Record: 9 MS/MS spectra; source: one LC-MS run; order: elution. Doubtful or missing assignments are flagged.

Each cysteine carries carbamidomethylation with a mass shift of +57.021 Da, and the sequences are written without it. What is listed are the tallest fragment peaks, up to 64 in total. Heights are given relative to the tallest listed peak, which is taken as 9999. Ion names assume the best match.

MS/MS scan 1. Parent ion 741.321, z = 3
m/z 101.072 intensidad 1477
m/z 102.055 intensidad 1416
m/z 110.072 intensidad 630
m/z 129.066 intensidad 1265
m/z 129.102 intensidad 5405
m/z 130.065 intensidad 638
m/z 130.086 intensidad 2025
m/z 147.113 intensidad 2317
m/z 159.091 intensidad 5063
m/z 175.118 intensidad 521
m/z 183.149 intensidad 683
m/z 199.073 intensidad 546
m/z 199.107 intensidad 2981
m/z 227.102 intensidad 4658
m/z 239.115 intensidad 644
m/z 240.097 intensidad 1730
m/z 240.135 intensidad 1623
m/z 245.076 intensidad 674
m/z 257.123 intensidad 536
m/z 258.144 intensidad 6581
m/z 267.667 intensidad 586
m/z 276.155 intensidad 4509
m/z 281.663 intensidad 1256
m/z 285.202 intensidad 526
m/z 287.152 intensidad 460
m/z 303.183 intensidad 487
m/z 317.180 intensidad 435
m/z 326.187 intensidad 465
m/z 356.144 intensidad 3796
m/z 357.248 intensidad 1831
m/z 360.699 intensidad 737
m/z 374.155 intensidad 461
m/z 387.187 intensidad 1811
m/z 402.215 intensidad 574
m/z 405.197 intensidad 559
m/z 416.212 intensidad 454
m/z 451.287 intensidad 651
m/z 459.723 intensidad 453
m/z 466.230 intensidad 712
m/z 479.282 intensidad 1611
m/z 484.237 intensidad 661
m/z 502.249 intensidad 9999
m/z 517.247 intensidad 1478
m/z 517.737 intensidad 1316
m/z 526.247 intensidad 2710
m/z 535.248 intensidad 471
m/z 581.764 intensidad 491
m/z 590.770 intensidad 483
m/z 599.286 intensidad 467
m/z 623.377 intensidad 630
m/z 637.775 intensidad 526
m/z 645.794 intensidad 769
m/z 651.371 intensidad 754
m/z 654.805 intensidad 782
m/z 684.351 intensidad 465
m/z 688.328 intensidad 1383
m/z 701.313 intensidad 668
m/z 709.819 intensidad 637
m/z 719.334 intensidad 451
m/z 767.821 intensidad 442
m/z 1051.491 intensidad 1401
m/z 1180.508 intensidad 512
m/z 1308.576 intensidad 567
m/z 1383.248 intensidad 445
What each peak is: 147.113: y1, 276.155: y2, 405.197: y3, 502.249: y4, 688.328: y5, 285.202: b2, 479.282: b4, 651.371: b6, 326.187: b6 2+, 767.821: b13 2+, 129.102: y1-H2O, 130.086: y1-NH3, 258.144: y2-H2O, 387.187: y3-H2O, 484.237: y4-H2O, 281.663: b5-H2O 2+, 317.180: b6-H2O 2+, 360.699: b7-H3PO4 2+, 1051.491: b10-H3PO4, 526.247: b10-H3PO4 2+, 590.770: b11-H3PO4 2+, 654.805: b12-H3PO4 2+, 451.287: a4, 199.107: int PE-CO, 227.102: int PE, 239.115: int HT, 245.076: int DE, 257.123: int QQ, 356.144: int PEE, 101.072: imm Q, 102.055: imm E, 110.072: imm H, 159.091: imm W
Candidates:
1. KRGHTAS(ph)ESDEQQWPEEK	0.60
2. KRGHT(ph)ASESDEQQWPEEK	0.30
3. KRGHTASES(ph)DEQQWPEEK	0.05
The peaks do not settle the modification site.
Protein: Sister chromatid cohesion protein PDS5 homolog B (PDS5B, Q9NTI5)

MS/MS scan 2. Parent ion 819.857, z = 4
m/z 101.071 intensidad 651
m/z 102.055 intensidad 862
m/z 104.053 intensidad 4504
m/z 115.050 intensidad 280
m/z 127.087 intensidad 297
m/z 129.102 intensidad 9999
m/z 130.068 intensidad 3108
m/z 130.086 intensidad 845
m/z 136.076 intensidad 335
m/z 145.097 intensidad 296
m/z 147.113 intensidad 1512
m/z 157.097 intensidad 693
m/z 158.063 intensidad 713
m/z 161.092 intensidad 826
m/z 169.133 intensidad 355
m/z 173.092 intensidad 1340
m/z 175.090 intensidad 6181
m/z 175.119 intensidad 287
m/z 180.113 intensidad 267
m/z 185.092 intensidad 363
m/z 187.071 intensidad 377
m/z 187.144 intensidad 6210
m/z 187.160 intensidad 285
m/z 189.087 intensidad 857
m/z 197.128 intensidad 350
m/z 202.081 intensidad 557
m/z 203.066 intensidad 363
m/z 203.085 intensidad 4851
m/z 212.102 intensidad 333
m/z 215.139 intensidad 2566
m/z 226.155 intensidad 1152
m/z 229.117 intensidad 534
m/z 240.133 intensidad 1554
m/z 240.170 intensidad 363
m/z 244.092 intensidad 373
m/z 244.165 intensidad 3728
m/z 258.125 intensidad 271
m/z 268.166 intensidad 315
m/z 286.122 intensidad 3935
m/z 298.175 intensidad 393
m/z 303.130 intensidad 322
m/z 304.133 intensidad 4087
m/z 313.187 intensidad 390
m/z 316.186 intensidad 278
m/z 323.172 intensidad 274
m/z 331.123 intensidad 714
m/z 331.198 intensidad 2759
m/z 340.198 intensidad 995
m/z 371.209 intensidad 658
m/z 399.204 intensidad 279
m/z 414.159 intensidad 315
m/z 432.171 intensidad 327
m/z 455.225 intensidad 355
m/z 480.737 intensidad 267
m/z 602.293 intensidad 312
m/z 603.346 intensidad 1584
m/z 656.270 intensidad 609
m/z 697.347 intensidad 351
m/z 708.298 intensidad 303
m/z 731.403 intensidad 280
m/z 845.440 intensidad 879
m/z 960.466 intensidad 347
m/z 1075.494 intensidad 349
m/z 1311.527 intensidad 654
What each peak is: 147.113: y1, 244.165: y2, 331.198: y3, 603.346: y6, 731.403: y7, 845.440: y8, 960.466: y9, 480.737: y9 2+, 1075.494: y10, 203.085: b2, 304.133: b3, 129.102: y1-H2O, 130.086: y1-NH3, 226.155: y2-H2O, 313.187: y3-H2O, 157.097: y3-H2O 2+, 286.122: b3-H2O, 399.204: b4-H2O, 175.090: a2, 115.050: int GG, 145.097: int AT-CO, 161.092: int TS-CO, 173.092: int AT, 185.092: int SP, 187.071: int GE, 187.144: int TL-CO, 189.087: int TS, 197.128: int TL-H2O, 202.081: int SGG, 203.066: int SD, 212.102: int PN, 215.139: int TL, 229.117: int DL, 244.092: int GGE, 298.175: int TLT-H2O, 303.130: int TSGG, 316.186: int TLT, 331.123: int SGGE, 340.198: int KPN, 455.225: int PNKD, 697.347: int PNKDLE, 101.071: imm Q, 102.055: imm E, 104.053: imm M
Candidates:
1. MATLTSGGEKPNKDLES(ph)CSDDDNQGSKSPK	0.35
2. MATLTSGGEKPNKDLESCS(ph)DDDNQGSKSPK	0.25
3. MATLTS(ph)GGEKPNKDLESCSDDDNQGSKSPK	0.20
4. MATLT(ph)SGGEKPNKDLESCSDDDNQGSKSPK	0.05
The peaks do not settle the modification site.
Protein: G patch domain-containing protein 4 (GPATCH4, Q5T3I0)

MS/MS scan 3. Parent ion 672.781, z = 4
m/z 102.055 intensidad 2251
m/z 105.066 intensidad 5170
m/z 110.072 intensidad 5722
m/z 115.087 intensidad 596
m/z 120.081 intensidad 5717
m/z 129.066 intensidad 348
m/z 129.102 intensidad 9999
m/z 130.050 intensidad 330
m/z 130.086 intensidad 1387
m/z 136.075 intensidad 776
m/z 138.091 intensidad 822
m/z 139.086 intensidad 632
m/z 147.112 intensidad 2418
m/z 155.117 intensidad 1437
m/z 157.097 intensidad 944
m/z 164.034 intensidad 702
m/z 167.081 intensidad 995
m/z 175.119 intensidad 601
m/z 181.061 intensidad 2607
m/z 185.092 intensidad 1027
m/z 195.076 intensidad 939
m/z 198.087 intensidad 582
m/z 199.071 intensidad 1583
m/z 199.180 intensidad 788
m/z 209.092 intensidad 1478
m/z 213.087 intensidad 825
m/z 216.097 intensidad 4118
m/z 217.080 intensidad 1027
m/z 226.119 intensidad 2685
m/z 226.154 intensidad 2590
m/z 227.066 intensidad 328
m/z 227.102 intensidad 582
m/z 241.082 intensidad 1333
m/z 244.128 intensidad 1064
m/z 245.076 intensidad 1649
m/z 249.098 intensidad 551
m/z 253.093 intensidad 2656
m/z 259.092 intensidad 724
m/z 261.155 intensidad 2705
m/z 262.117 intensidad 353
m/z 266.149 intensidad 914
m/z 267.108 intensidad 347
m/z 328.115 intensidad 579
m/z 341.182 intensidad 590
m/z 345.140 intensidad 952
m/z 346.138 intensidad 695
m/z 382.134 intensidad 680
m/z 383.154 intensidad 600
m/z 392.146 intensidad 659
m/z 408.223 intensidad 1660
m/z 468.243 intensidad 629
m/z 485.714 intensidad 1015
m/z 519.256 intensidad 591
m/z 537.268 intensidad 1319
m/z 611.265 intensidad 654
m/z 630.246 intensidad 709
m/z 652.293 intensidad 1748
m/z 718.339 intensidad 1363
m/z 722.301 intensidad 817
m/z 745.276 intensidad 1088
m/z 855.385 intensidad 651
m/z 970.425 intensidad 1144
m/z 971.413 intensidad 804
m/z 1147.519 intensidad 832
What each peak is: 147.112: y1, 261.155: y2, 408.223: y3, 537.268: y4, 652.293: y5, 216.097: b2, 345.140: b3, 722.301: b12 2+, 129.102: y1-H2O, 130.086: y1-NH3, 244.128: y2-NH3, 519.256: y4-H2O, 1147.519: y10-H3PO4, 198.087: b2-H2O, 199.071: b2-NH3, 328.115: b3-NH3, 341.182: int PKD, 382.134: int EHD, 392.146: int DEF, 718.339: int PKDTFE, 102.055: imm E, 110.072: imm H, 120.081: imm F
Candidates:
1. SQEEPKDTFEHDPSES(ph)IDEFNK	0.50
2. SQEEPKDTFEHDPS(ph)ESIDEFNK	0.35
The peaks do not settle the modification site.
Protein: Bcl-2-associated transcription factor 1 (BCLAF1, Q9NYF8)

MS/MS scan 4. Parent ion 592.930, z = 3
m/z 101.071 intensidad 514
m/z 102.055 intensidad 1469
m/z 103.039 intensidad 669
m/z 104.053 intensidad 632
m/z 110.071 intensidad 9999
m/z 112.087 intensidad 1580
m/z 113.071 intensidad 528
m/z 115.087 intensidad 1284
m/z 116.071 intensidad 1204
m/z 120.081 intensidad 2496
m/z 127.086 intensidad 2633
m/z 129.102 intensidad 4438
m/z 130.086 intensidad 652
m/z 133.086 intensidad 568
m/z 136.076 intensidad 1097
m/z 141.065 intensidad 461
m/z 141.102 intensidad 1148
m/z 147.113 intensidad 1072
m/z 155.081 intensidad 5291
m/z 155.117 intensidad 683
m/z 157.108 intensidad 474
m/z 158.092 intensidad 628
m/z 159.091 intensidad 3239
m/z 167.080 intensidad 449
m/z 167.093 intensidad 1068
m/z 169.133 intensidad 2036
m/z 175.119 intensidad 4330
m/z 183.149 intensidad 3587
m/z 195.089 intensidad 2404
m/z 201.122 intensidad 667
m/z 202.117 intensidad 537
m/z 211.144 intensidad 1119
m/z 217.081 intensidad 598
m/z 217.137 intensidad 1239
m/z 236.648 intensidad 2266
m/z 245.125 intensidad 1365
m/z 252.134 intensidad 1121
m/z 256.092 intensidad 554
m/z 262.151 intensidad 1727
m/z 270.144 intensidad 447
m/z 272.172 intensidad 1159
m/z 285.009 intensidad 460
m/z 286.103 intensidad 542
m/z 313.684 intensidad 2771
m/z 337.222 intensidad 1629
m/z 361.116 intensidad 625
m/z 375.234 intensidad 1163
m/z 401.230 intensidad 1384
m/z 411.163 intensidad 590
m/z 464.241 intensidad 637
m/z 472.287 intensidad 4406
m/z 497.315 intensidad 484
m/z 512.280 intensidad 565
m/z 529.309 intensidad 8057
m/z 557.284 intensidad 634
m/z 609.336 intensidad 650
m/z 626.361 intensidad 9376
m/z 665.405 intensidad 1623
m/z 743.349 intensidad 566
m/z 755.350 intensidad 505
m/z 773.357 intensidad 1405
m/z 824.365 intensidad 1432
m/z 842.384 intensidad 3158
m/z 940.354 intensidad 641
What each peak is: 175.119: y1, 262.151: y2, 375.234: y3, 472.287: y4, 236.648: y4 2+, 529.309: y5, 626.361: y6, 313.684: y6 2+, 401.230: b3, 201.122: b3 2+, 157.108: y1-H2O, 158.092: y1-NH3, 245.125: y2-NH3, 512.280: y5-NH3, 609.336: y6-NH3, 557.284: b5-H3PO4, 773.357: b7-H3PO4, 940.354: b8-H3PO4, 217.137: a2, 252.134: int PGP, 104.053: imm M, 112.087: imm R-NH3
Candidates:
1. LMRSS(ph)TDS(ph)LPGPISR	0.35
2. LMRS(ph)STDS(ph)LPGPISR	0.35
3. LMRSST(ph)DS(ph)LPGPISR	0.25
The peaks do not settle the modification site.
Protein: Nuclear receptor coactivator 5 (NCOA5, Q9HCD5)

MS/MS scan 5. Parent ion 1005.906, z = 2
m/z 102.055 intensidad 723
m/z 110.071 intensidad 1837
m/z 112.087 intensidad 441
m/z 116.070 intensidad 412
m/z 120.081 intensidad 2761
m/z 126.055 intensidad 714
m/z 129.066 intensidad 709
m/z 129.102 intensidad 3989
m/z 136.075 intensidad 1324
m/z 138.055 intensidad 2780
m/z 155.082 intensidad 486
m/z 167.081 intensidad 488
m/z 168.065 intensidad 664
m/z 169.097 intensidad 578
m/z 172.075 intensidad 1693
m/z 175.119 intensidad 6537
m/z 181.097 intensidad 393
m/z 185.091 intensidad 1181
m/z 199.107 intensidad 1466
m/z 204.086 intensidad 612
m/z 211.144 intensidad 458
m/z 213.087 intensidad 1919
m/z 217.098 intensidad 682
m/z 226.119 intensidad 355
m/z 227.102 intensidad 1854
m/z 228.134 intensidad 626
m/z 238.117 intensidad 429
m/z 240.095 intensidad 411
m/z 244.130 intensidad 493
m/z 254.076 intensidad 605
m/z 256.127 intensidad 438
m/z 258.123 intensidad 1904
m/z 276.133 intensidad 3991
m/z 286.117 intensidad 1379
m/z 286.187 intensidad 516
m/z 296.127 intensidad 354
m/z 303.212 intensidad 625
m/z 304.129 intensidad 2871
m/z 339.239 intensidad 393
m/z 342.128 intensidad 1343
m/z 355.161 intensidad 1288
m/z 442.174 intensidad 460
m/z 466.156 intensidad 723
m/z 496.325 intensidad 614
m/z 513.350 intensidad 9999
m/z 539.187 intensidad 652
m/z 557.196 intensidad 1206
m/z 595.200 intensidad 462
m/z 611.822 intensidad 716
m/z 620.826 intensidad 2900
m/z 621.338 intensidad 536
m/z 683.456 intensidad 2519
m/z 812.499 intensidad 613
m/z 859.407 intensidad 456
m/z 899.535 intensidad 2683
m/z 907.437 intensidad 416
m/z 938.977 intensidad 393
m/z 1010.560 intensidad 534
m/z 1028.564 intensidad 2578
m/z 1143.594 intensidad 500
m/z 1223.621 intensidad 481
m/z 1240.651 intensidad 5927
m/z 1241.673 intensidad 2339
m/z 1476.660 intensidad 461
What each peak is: 175.119: y1, 303.212: y2, 513.350: y4, 683.456: y6, 812.499: y7, 899.535: y8, 1028.564: y9, 1143.594: y10, 1240.651: y11, 620.826: y11 2+, 286.187: y2-NH3, 496.325: y4-NH3, 1010.560: y9-H2O, 1223.621: y11-NH3, 611.822: y11-H2O 2+, 304.129: b3-H3PO4, 185.091: int DP-CO, 211.144: int IP, 213.087: int DP, 339.239: int PLK, 342.128: int PDE, 102.055: imm E, 112.087: imm R-NH3, 120.081: imm F
Candidates:
1. S(ph)SFS(ph)SDPDESEGIPLKR	0.25
2. SSFS(ph)S(ph)DPDESEGIPLKR	0.25
3. S(ph)SFSS(ph)DPDESEGIPLKR	0.20
4. SS(ph)FSS(ph)DPDESEGIPLKR	0.15
The peaks do not settle the modification site.
Protein: Isoform Short of Proliferation marker protein Ki-67 (MKI67, P46013-2)

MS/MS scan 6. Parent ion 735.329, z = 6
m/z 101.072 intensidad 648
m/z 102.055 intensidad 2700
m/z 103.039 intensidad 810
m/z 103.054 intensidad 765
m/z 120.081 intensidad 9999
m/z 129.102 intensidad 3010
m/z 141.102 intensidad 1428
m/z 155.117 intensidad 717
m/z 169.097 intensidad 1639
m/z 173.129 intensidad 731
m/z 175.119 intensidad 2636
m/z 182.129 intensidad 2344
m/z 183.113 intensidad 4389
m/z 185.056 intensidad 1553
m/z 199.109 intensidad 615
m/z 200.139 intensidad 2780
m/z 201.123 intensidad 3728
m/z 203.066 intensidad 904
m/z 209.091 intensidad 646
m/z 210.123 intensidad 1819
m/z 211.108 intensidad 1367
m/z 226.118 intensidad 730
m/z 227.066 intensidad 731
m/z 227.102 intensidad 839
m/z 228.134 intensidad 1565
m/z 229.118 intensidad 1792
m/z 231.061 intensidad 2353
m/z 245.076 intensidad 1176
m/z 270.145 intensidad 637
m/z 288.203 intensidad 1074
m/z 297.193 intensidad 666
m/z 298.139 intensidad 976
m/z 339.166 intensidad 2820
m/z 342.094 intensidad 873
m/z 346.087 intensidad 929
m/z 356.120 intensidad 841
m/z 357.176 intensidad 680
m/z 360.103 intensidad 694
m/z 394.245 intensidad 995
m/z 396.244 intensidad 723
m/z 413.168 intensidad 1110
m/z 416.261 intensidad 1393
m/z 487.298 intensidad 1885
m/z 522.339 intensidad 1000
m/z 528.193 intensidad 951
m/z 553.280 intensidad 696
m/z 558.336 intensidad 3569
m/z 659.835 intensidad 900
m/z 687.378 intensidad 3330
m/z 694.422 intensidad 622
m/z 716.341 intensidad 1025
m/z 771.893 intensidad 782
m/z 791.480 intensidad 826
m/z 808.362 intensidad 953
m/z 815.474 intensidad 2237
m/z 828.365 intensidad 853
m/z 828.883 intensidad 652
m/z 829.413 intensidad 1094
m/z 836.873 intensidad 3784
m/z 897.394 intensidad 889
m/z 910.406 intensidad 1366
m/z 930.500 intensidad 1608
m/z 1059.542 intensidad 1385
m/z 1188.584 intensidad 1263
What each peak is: 175.119: y1, 288.203: y2, 416.261: y3, 487.298: y4, 558.336: y5, 687.378: y6, 815.474: y7, 930.500: y8, 1059.542: y9, 1188.584: y10, 716.341: y12 2+, 228.134: b2, 357.176: b3, 808.362: y14-H3PO4 2+, 836.873: y15-H3PO4 2+, 910.406: y16-H3PO4 2+, 210.123: b2-H2O, 211.108: b2-NH3, 339.166: b3-H2O, 771.893: b15-NH3 2+, 829.413: b16-NH3 2+, 101.072: a1, 200.139: a2, 141.102: int PA-CO, 169.097: int PA, 199.109: int TP, 201.123: int VE-CO, 203.066: int DD-CO, 209.091: int EP-H2O, 227.066: int ED-H2O, 227.102: int EP, 229.118: int VE, 231.061: int DD, 245.076: int ED, 270.145: int PAT, 297.193: int PAK, 298.139: int PAE, 342.094: int EDD-H2O, 346.087: int DDD, 360.103: int EDD, 394.245: int PPAK, 413.168: int PAED, 522.339: int PPAKK, 528.193: int PAEDD, 102.055: imm E, 120.081: imm F
Candidates:
1. QVEPPAKKPATPAEDDEDDDIDLFGS(ph)DNEEEDKEAAQLR	0.90
Chemical formula: C181H281N48O78P
Calculated mass: 4405.9235 Da
Explained intensity: 78%
Protein: Elongation factor 1-delta (EEF1D, P29692)

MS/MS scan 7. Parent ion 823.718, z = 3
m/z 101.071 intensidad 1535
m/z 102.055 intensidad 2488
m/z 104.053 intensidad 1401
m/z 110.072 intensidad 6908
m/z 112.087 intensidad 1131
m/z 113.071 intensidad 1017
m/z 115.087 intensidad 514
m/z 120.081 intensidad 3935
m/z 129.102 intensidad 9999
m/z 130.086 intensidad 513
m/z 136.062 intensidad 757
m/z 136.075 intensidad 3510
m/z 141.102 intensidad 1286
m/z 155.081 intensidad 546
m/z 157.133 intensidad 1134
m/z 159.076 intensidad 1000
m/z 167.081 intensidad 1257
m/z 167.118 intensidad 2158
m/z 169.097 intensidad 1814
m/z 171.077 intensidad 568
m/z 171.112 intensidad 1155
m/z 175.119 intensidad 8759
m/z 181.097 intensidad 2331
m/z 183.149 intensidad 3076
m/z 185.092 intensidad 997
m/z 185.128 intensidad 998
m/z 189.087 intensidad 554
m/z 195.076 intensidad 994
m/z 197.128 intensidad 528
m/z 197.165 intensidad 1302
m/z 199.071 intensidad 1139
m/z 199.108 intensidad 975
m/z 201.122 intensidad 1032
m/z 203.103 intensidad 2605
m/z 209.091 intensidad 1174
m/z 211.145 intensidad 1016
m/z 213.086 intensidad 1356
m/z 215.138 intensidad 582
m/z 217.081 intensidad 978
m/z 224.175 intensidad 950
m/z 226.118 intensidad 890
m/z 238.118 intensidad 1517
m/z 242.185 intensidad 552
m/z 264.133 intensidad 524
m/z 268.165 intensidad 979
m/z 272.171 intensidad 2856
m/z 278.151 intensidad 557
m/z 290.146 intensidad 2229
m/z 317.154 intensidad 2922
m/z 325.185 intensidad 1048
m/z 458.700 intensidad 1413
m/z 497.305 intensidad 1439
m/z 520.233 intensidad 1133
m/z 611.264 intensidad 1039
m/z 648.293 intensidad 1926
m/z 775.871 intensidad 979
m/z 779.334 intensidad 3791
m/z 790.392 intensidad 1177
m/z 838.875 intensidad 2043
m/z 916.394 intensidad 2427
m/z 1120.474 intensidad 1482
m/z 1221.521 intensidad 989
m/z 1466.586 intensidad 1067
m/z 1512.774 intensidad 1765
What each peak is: 175.119: y1, 290.146: y2, 520.233: y4, 648.293: y5, 779.334: y6, 916.394: y7, 458.700: y7 2+, 1120.474: y9, 1221.521: y10, 611.264: y10 2+, 1466.586: y13, 838.875: y15 2+, 242.185: b2, 224.175: b2-H2O, 497.305: b5-H3PO4, 268.165: int PLG, 325.185: int PLGG, 101.071: imm Q, 102.055: imm E, 104.053: imm M, 110.072: imm H, 112.087: imm R-NH3, 120.081: imm F
Candidates:
1. KLTAT(ph)PTPLGGMTGFHMQTEDR	0.65
2. KLTATPT(ph)PLGGMTGFHMQTEDR	0.15
3. KLT(ph)ATPTPLGGMTGFHMQTEDR	0.15
The peaks do not settle the modification site.
Protein: Splicing factor 3B subunit 1 (SF3B1, O75533)

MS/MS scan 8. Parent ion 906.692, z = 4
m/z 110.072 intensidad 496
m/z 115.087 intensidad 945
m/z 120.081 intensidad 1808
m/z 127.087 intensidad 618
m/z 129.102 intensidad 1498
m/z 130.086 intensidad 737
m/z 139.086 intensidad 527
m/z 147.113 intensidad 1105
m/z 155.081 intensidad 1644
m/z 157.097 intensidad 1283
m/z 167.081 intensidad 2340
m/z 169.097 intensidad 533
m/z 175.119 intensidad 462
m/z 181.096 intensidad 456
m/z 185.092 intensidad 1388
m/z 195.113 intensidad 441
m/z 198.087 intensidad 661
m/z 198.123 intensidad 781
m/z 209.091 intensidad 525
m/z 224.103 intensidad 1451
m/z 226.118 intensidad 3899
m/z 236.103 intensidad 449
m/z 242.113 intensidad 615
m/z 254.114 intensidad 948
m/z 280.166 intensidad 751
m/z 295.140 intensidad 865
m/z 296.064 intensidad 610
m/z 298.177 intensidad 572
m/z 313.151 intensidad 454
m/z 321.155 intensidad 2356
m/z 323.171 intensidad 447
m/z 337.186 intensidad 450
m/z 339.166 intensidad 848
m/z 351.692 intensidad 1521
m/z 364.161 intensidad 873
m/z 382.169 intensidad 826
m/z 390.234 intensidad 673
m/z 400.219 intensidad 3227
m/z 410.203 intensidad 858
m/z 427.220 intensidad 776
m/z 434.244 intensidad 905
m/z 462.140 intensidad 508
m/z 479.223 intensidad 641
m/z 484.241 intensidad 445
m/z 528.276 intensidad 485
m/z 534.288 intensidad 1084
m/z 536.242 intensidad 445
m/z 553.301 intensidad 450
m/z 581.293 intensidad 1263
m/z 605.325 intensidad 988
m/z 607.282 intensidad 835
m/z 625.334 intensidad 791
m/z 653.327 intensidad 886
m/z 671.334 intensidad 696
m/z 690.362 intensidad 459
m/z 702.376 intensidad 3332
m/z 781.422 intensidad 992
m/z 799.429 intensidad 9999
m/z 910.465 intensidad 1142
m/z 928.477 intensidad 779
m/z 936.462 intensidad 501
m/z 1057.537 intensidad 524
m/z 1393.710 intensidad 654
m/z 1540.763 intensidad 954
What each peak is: 147.113: y1, 390.234: y4, 534.288: y6, 605.325: y7, 702.376: y8, 351.692: y8 2+, 799.429: y9, 400.219: y9 2+, 928.477: y10, 690.362: y15 2+, 296.064: b3, 129.102: y1-H2O, 130.086: y1-NH3, 781.422: y9-H2O, 910.465: y10-H2O, 198.087: b3-H3PO4, 295.140: b4-H3PO4, 382.169: b5-H3PO4, 462.140: b5-H2O, 479.223: b6-H3PO4, 607.282: b7-H3PO4, 127.087: int PG-CO, 155.081: int PG, 157.097: int GV, 167.081: int PS-H2O, 169.097: int PA, 185.092: int PS, 195.113: int PP, 198.123: int PQ-CO, 224.103: int PSG-H2O, 226.118: int PQ, 242.113: int PSG, 280.166: int PSL-H2O, 298.177: int PSL, 313.151: int SPQ, 323.171: int PQP, 339.166: int PGPS, 410.203: int PSPQ, 427.220: int PSLE, 484.241: int PSGEL, 581.293: int PSGELP, 120.081: imm F
Candidates:
1. AGS(ph)PSPQPSGELPRKDGADAVFPGPSLEPPAGSSGVK	0.80
2. AGSPS(ph)PQPSGELPRKDGADAVFPGPSLEPPAGSSGVK	0.10
The peaks do not settle the modification site.
Protein: Rho GTPase-activating protein 45 (ARHGAP45, Q92619)

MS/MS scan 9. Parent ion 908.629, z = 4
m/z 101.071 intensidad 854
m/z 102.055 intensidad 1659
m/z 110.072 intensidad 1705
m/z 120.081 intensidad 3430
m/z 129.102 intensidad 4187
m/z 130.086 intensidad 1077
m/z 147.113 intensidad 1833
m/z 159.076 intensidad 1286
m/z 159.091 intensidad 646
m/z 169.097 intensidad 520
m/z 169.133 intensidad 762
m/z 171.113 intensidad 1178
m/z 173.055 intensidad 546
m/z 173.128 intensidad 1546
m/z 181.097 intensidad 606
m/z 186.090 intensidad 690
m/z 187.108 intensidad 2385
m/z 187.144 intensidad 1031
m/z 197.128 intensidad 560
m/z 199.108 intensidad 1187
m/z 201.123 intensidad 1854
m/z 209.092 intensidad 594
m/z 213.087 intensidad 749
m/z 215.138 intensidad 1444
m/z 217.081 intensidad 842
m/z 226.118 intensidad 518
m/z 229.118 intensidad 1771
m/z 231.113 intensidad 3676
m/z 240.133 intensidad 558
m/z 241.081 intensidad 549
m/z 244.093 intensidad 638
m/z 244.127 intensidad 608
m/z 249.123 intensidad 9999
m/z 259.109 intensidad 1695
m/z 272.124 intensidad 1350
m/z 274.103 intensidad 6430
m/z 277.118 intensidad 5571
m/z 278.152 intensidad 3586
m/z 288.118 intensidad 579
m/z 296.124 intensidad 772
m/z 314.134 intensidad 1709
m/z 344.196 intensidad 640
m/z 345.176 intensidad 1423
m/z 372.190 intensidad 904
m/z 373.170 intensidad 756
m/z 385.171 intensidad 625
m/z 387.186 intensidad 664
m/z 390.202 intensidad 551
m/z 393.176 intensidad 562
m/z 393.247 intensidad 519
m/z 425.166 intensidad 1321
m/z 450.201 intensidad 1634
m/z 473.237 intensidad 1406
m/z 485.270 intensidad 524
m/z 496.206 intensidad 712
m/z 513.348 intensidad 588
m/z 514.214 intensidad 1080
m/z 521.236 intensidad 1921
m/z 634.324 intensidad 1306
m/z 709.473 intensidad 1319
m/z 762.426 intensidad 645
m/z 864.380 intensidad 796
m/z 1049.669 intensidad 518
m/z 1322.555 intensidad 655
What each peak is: 147.113: y1, 278.152: y2, 393.176: y3, 450.201: y4, 521.236: y5, 634.324: y6, 762.426: y7, 277.118: b2, 390.202: b3, 129.102: y1-H2O, 130.086: y1-NH3, 864.380: y15-H3PO4 2+, 259.109: b2-H2O, 372.190: b3-H2O, 473.237: b4-H2O, 102.055: a1, 249.123: a2, 159.076: int TG, 171.113: int PT-CO, 173.055: int GD, 181.097: int PT-H2O, 187.144: int IT-CO, 197.128: int IT-H2O, 199.108: int PT, 201.123: int VE-CO, 215.138: int IT, 217.081: int TD, 229.118: int VE, 244.093: int EN, 272.124: int GDV, 274.103: int TGD, 288.118: int TDA, 296.124: int PTD-H2O, 314.134: int PTD, 373.170: int TGDV, 385.171: int PTDA, 387.186: int EEK, 514.214: int PTDAE, 110.072: imm H, 120.081: imm F, 159.091: imm W
Candidates:
1. EFITGDVEPTDAESEWHS(ph)ENEEEEKLAGDMK	0.70
2. EFITGDVEPTDAES(ph)EWHSENEEEEKLAGDMK	0.10
3. EFITGDVEPT(ph)DAESEWHSENEEEEKLAGDMK	0.05
The peaks do not settle the modification site.
Protein: Nucleosome assembly protein 1-like 4 (NAP1L4, Q99733)

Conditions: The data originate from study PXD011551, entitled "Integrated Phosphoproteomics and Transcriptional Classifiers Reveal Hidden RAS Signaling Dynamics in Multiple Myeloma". This one is from Homo sapiens. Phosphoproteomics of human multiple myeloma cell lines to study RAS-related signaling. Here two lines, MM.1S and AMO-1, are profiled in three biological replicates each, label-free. Sample conditions: health: multiple myeloma; strain: MM.1S; extract: phosphopeptide enrichment (Fe3+-IMAC). Peptides were produced with trypsin as the protease. Tandem mass spectra were obtained on Q Exactive Plus by means of HCD fragmentation.